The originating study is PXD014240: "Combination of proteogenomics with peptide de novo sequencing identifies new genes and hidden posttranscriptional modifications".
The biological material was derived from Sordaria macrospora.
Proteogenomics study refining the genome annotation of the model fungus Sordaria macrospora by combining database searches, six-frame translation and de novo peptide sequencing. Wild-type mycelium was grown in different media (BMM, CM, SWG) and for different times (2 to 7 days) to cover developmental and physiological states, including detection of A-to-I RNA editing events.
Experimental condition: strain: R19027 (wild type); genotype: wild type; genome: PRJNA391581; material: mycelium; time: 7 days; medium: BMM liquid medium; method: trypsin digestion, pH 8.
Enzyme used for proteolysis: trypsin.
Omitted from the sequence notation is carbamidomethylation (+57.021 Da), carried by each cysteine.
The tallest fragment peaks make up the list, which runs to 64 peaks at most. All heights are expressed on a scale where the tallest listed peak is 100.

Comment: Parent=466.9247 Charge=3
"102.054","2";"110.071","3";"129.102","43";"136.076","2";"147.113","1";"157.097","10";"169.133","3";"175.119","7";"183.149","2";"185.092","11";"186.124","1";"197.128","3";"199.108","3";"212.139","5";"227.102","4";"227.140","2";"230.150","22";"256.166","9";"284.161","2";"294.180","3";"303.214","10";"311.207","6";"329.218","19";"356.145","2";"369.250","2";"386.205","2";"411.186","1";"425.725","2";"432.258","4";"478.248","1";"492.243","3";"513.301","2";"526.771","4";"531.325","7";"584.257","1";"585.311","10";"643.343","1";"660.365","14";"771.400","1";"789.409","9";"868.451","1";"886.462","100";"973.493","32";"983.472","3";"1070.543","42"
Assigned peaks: 175.119: y1 | 303.214: y2 | 432.258: y3 | 531.325: y4 | 660.365: y5 | 789.409: y6 | 886.462: y7 | 973.493: y8 | 1070.543: y9 | 585.311: y10^2+ | 230.150: b2 | 329.218: b3 | 513.301: b5 | 643.343: y5-NH3 | 771.400: y6-H2O | 386.205: y6-H2O^2+ | 478.248: y8-H2O^2+ | 526.771: y9-H2O^2+ | 212.139: b2-H2O | 311.207: b3-H2O | 157.097: internal-PS-CO | 169.133: internal-VP-CO | 185.092: internal-PS | 197.128: internal-VP | 199.108: internal-PE-CO | 227.102: internal-PE | 284.161: internal-VPS | 356.145: internal-PEE | 411.186: internal-PSPE | 584.257: internal-PEEVE | 102.054: imm E
Best match: TKVPSPEEVEKR - confident, 99%
Modified residues: none
Theoretical neutral mass: 1397.7514 Da
Precursor error: +0.6 ppm
Backbone bonds with an ion: 10 of 11
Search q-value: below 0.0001
Species: Sordaria macrospora
Order not fixed by the main ion series: T1-K2